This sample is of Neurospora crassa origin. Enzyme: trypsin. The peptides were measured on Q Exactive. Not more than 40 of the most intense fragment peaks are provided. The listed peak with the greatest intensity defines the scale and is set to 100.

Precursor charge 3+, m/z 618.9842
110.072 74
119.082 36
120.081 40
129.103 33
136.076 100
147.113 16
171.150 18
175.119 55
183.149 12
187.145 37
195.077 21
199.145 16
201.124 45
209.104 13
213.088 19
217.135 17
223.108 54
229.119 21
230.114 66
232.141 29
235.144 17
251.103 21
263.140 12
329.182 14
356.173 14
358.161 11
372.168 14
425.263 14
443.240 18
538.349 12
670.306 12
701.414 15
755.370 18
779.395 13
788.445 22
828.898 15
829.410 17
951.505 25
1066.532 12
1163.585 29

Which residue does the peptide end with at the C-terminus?
Arginine, written R.

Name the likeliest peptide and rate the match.
TQVVYTPDYSYILHR, 0.99

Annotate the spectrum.
| m/z | ion |
|---|---|
| 175.12 | y1 |
| 425.26 | y3 |
| 538.35 | y4 |
| 701.41 | y5 |
| 788.45 | y6 |
| 951.51 | y7 |
| 1066.53 | y8 |
| 1163.59 | y9 |
| 230.11 | b2 |
| 329.18 | b3 |
| 755.37 | y12-NH3++ |
| 213.09 | b2-NH3 |
| 171.15 | int(VV-CO) |
| 199.15 | int(VV) |
| 223.11 | int(YS-CO) |
| 235.14 | int(VY-CO) |
| 251.10 | int(YS) |
| 263.14 | int(VY) |
| 110.07 | H immonium |
| 136.08 | Y immonium |

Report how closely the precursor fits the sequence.
Theory gives m/z 618.9843; the error is then -0.2 ppm.